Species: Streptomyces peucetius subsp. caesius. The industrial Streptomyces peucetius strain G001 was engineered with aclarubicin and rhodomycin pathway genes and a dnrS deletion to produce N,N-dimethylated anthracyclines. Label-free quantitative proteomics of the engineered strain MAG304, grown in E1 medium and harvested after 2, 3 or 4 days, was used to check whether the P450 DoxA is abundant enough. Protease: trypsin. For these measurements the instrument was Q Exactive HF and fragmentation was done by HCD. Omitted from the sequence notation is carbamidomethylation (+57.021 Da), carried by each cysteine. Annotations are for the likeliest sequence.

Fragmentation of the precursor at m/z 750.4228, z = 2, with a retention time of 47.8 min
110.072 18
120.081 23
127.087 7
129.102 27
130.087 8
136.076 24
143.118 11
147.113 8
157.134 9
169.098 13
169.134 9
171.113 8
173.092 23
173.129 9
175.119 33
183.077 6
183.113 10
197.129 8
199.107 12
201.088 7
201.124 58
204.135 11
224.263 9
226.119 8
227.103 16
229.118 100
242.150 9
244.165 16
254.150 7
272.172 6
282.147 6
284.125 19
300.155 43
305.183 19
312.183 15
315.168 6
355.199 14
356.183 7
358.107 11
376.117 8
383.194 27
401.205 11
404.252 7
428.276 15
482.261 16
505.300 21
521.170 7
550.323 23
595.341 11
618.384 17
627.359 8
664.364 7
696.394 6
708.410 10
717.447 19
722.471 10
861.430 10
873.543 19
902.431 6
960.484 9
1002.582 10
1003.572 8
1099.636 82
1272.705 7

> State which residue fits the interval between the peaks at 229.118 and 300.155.
The difference is 71.037, which corresponds to alanine (A), residue mass 71.037.

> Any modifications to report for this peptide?
No modifications to list.

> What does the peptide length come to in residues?
Length: 15 residues.

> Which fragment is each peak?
{"y1 +K": 147.113, "y2 +G": 204.135, "y3 +T": 305.183, "y4 +V": 404.252, "y5 +T": 505.300, "y6 +I": 618.384, "y7 +V": 717.447, "y9 +GV": 873.543, "y10 +E": 1002.582, "y11 +P": 1099.636, "y11^2": 550.323, "b2 +VE": 229.118, "b3 +A": 300.155, "b4 +T": 401.205, "y1-18": 129.102, "y1-17": 130.087, "y13-18^2": 627.359, "b3-18": 282.147, "b4-18": 383.194, "a2": 201.124, "int(TP-28)": 171.113, "int(AT)": 173.092, "int(EA-18)": 183.077, "int(TP)": 199.107, "int(EA)": 201.088, "int(PE)": 227.103, "int(PEG)": 284.125, "int(PEGVV)": 482.261}

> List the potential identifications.
VEATPEGVVITVTGK
Estimated confidence: almost certain, 99%